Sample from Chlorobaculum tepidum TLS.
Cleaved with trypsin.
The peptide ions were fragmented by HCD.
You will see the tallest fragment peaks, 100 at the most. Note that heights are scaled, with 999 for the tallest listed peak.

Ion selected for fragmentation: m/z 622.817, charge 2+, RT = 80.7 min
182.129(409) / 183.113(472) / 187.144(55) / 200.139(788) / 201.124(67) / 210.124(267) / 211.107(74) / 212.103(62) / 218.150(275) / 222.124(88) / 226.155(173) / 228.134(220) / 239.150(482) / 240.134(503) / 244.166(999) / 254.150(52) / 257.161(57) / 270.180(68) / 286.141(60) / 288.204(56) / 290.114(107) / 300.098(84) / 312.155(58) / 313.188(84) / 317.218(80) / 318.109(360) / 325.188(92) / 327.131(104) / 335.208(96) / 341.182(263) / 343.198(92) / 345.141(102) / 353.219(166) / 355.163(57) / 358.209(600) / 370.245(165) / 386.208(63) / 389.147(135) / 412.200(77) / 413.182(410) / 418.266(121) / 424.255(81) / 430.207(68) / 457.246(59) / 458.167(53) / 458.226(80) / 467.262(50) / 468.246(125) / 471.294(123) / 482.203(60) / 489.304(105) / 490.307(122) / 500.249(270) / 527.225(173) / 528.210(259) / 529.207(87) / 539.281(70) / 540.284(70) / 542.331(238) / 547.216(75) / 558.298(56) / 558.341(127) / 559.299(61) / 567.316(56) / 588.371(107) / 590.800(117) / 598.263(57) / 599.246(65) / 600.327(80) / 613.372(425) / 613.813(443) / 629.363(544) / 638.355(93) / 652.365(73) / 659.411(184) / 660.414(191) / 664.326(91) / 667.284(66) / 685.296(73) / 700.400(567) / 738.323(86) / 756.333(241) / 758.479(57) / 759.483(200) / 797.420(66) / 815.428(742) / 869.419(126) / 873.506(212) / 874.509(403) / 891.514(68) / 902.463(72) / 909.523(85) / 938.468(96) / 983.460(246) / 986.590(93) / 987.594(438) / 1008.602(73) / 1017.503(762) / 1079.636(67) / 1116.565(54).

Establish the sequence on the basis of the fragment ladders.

Precursor (2+) at m/z 622.817: neutral mass 1243.619 Da.

y ladder from the C-terminus, baseline water + proton = 19.018:
y2 244.166: +225.148 = tentatively K + P, order unknown
y3 358.209: +114.043 = N
y4 471.294: +113.085 = L/I
y5 542.331: +71.037 = A
y6 629.363: +87.032 = S
y7 700.400: +71.037 = A
y8 815.428: +115.028 = D
y? 1017.503: +202.075 = tentatively A + M, or C + V, or D + S, order unknown
y? 1116.565: +99.062 = V
Subtract the last y ion from the whole peptide (MH+): 128.06 = Q

b ladder from the N-terminus, baseline proton = 1.007:
b2 228.134: +227.127 = tentatively A + R, or L/I + N, or Q + V, order unknown
b? 430.207: +202.073 = tentatively A + M, or C + V, or D + S, order unknown

Together the steps give QV<gap 202.073>DASALN<gap 225.148>, with each open stretch written as its mass. Any L could be I.

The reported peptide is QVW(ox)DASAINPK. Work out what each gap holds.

202.073 = W(ox) (calculated 202.074)
225.148 = PK (calculated 225.148)
Its calculated mass is 1243.620 Da, and the precursor gives 1243.619.

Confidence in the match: fairly high, 90%
Annotation: [(200.139, "a2"), (210.124, "b2-H2O"), (211.107, "b2-NH3"), (212.103, "NP internal"), (226.155, "y2-H2O"), (228.134, "b2"), (244.166, "y2"), (290.114, "W(ox)D-CO internal"), (318.109, "W(ox)D internal"), (325.188, "INP internal"), (341.182, "y3-NH3"), (343.198, "ASAI internal"), (345.141, "DASA internal"), (358.209, "y3"), (389.147, "W(ox)DA internal"), (412.200, "b3-H2O"), (413.182, "b3-NH3"), (430.207, "b3"), (471.294, "y4"), (500.249, "y9-H2O^2+"), (527.225, "b4-H2O"), (528.210, "b4-NH3"), (542.331, "y5"), (598.263, "b5-H2O"), (599.246, "b5-NH3"), (613.813, "precursor-H2O^2+"), (629.363, "y6"), (685.296, "b6-H2O"), (700.400, "y7"), (756.333, "b7-H2O"), (797.420, "y8-H2O"), (815.428, "y8"), (869.419, "b8-H2O"), (983.460, "b9-H2O"), (1017.503, "y9"), (1116.565, "y10")]